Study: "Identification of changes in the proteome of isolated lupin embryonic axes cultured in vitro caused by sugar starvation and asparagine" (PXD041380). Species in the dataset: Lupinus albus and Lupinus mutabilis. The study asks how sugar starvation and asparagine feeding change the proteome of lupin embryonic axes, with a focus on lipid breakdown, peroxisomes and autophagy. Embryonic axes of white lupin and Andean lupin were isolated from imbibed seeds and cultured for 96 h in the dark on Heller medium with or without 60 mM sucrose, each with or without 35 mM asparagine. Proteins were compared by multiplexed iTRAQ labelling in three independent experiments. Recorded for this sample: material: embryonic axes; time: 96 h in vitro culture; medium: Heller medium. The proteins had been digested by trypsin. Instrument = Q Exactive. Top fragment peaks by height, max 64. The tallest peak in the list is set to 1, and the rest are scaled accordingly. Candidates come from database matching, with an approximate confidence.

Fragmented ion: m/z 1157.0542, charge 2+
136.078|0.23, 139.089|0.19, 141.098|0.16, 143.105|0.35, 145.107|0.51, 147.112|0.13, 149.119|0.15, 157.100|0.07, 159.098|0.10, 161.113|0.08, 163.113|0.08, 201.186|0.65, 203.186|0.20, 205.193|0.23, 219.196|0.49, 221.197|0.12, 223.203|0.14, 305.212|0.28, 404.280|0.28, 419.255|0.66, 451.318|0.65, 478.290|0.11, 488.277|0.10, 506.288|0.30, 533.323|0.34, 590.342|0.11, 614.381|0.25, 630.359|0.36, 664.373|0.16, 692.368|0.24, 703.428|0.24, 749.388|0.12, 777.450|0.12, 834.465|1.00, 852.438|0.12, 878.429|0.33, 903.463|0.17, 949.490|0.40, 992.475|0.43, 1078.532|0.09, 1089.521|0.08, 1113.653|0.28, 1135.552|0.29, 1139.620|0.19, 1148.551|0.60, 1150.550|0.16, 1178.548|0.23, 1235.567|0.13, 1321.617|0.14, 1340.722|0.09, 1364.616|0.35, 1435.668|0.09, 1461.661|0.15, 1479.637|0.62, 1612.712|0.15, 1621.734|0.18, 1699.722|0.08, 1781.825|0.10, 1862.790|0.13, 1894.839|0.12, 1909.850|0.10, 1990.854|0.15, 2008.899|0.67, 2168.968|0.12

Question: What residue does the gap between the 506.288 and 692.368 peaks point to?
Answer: The gap comes to 186.080. The residue that fits is tryptophan (W), residue mass 186.079.

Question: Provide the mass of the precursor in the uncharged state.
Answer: 2312.094 Da = 2 × (m/z − 1.00728).

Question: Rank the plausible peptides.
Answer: [+304.2054]-NSWGENWGEDGYYK[+304.2054] [0.99]

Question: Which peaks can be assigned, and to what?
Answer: y(1) +K[+304.2054] 451.318, y(2) +Y 614.381, y(3) +Y 777.450, y(4) +G 834.465, y(5) +D 949.490, y(6) +E 1078.532, y(7) +G 1135.552, y(8) +W 1321.617, y(9) +N 1435.668, y(11) +GE 1621.734, y(13) +SW 1894.839, b(1) +[+304.2054]-N 419.255, b(2) +S 506.288, b(3) +W 692.368, b(4) +G 749.388, b(5) +E 878.429, b(6) +N 992.475, b(7) +W 1178.548, b(8) +G 1235.567, b(9) +E 1364.616, b(10) +D 1479.637, b(12) +GY 1699.722, b(13) +Y 1862.790, b(2)-H2O 488.277, a(2) 478.290, a(3) 664.373, a(7) 1150.550, p-NH3^2+ 1148.551, Y immonium 136.078, whole tag 305.212

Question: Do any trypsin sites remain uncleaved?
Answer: No missed cleavages.

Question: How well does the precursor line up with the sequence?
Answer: Theoretical m/z = 1157.0552, thus error = -0.9 ppm.

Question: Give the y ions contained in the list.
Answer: y1, y2, y3, y4, y5, y6, y7, y8, y9, y11 and y13.